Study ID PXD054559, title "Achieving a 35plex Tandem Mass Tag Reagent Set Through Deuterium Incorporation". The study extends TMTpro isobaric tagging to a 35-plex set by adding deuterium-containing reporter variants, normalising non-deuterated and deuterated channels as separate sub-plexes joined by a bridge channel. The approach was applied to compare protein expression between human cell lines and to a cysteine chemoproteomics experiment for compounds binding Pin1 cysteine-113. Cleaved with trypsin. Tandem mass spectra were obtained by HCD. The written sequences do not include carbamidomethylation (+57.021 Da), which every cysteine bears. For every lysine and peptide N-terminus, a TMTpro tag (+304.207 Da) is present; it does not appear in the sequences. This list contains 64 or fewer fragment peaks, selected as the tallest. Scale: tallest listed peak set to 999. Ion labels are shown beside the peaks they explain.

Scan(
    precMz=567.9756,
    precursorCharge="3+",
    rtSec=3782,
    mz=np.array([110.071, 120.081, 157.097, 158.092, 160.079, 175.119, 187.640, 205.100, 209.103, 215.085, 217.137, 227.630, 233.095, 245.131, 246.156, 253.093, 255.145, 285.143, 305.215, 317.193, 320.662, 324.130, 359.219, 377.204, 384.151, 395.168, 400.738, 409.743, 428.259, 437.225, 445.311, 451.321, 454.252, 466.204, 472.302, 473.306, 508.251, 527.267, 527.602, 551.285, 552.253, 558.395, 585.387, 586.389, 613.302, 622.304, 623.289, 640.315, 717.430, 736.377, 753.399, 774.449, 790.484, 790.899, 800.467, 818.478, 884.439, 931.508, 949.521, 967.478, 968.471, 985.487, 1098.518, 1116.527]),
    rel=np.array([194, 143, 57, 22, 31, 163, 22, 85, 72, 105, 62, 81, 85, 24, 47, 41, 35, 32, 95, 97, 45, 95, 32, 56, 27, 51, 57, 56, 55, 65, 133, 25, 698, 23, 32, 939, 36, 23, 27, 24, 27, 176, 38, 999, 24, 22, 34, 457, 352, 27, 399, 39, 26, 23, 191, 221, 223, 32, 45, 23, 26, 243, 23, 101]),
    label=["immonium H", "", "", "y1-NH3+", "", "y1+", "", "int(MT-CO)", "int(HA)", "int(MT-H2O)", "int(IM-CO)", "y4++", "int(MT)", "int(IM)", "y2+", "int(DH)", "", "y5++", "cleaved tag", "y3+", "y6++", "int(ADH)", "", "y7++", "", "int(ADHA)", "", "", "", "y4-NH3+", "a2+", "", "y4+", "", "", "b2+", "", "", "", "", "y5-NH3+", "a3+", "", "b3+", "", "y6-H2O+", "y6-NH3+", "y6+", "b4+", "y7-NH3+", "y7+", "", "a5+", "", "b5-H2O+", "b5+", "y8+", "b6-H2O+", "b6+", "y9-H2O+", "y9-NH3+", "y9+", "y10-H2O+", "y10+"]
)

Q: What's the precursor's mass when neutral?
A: Neutral mass = 3 × (m/z − 1.00728) = 1700.905 Da.

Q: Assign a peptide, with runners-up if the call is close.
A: PAIMTMLADHAAR
P(correct): 0.99

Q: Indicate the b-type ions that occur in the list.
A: b2, b3, b4, b5 and b6.